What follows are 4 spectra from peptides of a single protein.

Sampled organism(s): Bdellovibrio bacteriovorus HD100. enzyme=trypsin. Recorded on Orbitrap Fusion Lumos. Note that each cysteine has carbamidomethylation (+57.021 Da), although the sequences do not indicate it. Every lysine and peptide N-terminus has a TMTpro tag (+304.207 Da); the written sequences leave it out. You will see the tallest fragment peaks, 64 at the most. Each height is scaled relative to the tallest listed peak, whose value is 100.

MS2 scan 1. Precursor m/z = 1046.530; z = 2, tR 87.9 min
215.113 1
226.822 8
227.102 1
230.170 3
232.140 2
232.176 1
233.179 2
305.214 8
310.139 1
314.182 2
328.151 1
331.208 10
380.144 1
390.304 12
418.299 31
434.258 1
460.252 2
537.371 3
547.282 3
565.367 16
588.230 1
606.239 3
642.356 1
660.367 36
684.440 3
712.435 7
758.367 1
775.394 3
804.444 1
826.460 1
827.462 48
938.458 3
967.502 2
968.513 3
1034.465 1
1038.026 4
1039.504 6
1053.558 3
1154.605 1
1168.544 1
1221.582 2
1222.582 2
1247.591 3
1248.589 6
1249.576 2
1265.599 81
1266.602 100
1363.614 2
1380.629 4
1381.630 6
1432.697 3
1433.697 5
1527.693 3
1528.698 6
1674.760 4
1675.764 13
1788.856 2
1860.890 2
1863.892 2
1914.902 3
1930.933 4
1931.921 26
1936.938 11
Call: LFFDPETYDLSEVGR, 0.99
Fragment ions:
232.140: y2
331.208: y3
460.252: y4
547.282: y5
660.367: y6
775.394: y7
938.458: y8
1039.504: y9
1168.544: y10
1265.599: y11
1380.629: y12
1527.693: y13
1674.760: y14
418.299: b1
565.367: b2
712.435: b3
827.462: b4
1053.558: b6
1154.605: b7
1432.697: b9
215.113: y2-NH3
314.182: y3-NH3
642.356: y6-H2O
758.367: y7-NH3
1247.591: y11-H2O
390.304: a1
537.371: a2
684.440: a3
1038.026: precursor-NH3++
227.102: PE internal
310.139: PET-H2O internal
328.151: PET internal
380.144: TYD internal
606.239: PETYD internal
305.214: intact tag
1266.602: y11 isotope
1381.630: y12 isotope
1433.697: b9 isotope

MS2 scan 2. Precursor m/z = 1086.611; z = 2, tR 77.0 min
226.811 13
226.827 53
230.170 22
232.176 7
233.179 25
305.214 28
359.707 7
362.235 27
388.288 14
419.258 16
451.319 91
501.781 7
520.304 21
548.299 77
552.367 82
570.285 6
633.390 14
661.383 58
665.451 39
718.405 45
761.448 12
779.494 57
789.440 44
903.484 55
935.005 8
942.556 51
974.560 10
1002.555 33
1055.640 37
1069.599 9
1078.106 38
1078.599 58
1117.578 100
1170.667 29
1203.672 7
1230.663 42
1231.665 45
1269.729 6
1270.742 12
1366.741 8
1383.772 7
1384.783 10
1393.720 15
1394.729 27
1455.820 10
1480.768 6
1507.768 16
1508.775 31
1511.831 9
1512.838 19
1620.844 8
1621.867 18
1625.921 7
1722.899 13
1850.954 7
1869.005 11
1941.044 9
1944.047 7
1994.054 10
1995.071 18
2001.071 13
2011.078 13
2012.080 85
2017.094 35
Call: GGELGANVDIYNLTK, 0.99
Fragment ions:
451.319: y1
552.367: y2
665.451: y3
779.494: y4
942.556: y5
1055.640: y6
1170.667: y7
1269.729: y8
1383.772: y9
1511.831: y11
362.235: b1
419.258: b2
548.299: b3
661.383: b4
718.405: b5
789.440: b6
903.484: b7
1002.555: b8
1117.578: b9
1230.663: b10
1393.720: b11
1507.768: b12
1620.844: b13
1366.741: y9-NH3
520.304: a3
633.390: a4
761.448: a6
974.560: a8
1078.106: precursor-NH3++
305.214: intact tag
1078.599: precursor-NH3++ isotope
1231.665: b10 isotope
1384.783: y9 isotope

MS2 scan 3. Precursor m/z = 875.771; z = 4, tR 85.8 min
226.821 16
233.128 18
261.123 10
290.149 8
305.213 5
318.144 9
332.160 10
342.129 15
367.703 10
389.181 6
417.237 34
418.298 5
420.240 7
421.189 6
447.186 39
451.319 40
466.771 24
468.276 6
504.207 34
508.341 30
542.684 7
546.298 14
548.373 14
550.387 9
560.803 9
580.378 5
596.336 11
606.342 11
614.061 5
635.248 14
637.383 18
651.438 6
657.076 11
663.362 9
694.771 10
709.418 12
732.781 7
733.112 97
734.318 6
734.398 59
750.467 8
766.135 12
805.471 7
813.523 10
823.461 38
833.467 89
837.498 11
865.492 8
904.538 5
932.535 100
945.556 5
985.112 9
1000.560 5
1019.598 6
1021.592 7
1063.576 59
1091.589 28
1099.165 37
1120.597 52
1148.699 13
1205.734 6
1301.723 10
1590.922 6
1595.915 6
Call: KIKDLDITELDVLPEDLEGK, 0.98
Fragment ions:
451.319: y1
508.341: y2
637.383: y3
750.467: y4
865.492: y5
1091.589: y7
546.298: y7++
813.523: b6++
542.684: b6+++
580.378: b7+++
614.061: b8+++
985.112: b9++
657.076: b9+++
694.771: b10+++
1099.165: b11++
733.112: b11+++
1148.699: b12++
766.135: b12+++
342.129: PED internal
305.213: intact tag
Apparently also in the isolation window: YQLNPQGMDTSNMDVFVQQYADTVK [z=4] - y2 550.387, b2 596.336, y3 651.438, b3 709.418, b4 823.461, y5 837.498, y6 1000.560

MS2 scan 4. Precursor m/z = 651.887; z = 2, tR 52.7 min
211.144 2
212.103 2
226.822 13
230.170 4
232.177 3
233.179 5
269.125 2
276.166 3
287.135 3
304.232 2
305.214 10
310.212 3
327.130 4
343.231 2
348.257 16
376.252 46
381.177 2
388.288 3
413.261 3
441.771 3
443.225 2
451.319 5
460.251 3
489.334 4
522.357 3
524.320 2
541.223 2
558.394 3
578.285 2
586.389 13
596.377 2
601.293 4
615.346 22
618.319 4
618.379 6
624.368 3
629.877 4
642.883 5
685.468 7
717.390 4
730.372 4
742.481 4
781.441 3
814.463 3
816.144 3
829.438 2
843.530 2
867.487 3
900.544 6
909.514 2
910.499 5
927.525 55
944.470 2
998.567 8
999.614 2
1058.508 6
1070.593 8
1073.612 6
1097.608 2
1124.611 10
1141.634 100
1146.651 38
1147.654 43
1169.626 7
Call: APLVGTGVER, 0.99
Fragment ions:
460.251: y4
618.319: y6
717.390: y7
927.525: y9
376.252: b1
586.389: b3
685.468: b4
742.481: b5
843.530: b6
900.544: b7
999.614: b8
287.135: y2-NH3
443.225: y4-NH3
601.293: y6-NH3
909.514: y9-H2O
910.499: y9-NH3
348.257: a1
558.394: a3
642.883: precursor-H2O++
310.212: PLV internal
305.214: intact tag

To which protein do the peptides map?
DNA-directed RNA polymerase subunit beta (rpoB, Q6MJ09).

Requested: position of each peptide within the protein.
KIKDLDITELDVLPEDLEGK (296-315), LFFDPETYDLSEVGR (408-422), APLVGTGVER (720-729), GGELGANVDIYNLTK (763-777).

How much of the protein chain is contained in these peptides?
That is 60 of 1412 residues, so 4%.